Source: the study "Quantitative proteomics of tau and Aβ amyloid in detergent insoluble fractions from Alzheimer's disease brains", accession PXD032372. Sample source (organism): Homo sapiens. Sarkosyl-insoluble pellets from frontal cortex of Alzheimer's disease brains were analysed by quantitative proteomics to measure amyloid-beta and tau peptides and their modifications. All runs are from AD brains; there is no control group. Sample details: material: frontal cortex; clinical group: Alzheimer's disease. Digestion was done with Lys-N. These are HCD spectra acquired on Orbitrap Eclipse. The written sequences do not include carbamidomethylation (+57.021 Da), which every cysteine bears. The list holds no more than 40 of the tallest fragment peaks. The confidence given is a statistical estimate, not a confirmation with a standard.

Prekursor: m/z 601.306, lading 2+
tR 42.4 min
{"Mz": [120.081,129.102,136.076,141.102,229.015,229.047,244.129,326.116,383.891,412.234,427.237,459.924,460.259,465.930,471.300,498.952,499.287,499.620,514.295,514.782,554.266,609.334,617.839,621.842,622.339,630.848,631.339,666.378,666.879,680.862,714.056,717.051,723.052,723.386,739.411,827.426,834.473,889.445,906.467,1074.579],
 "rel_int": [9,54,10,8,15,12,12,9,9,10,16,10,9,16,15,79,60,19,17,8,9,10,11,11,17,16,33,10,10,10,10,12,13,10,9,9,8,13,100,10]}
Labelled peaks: 514.295: b(5), 827.426: b(8)
Top candidate: KNSAIPSELNE (0.60); or something else (0.40)